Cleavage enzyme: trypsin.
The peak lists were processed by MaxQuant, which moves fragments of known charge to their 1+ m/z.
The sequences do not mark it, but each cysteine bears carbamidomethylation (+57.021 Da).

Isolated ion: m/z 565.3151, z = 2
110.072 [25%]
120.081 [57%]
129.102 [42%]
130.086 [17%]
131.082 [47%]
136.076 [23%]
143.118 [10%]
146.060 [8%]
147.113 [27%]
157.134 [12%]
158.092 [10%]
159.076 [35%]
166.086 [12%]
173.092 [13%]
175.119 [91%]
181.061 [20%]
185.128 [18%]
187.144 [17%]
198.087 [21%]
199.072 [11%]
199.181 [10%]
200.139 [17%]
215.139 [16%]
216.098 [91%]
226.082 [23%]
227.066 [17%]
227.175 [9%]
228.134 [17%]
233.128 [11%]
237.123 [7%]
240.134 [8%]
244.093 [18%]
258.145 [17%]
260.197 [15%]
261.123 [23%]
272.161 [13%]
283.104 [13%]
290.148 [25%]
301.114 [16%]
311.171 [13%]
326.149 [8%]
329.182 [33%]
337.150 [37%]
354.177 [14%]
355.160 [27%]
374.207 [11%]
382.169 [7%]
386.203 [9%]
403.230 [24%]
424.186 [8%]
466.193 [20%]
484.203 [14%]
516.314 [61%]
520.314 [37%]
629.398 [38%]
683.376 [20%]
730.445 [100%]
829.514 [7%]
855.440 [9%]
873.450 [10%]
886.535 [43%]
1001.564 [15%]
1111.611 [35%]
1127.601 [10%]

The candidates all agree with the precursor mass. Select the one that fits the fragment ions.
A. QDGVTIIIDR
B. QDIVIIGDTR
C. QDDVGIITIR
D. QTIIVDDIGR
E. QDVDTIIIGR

Chosen: A (QDGVTIIIDR). Matched fragment ions of the b and y series: 11 for A, 4 for B, 4 for C, 2 for D and 4 for E.

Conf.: 99%
Interpreted peaks:
m/z 158.092: y1-NH3
m/z 175.119: y1
m/z 187.144: int TI-CO
m/z 199.181: int II-CO
m/z 215.139: int TI
m/z 216.098: a2
m/z 226.082: b2-H2O
m/z 227.066: b2-NH3
m/z 227.175: int II
m/z 240.134: int GVT-H2O
m/z 244.093: b2
m/z 258.145: int GVT
m/z 283.104: b3-H2O
m/z 290.148: y2
m/z 301.114: b3
m/z 382.169: b4-H2O
m/z 386.203: y3-NH3
m/z 403.230: y3
m/z 484.203: b5-NH3
m/z 516.314: y4
m/z 629.398: y5
m/z 730.445: y6
m/z 829.514: y7
m/z 886.535: y8
m/z 1001.564: y9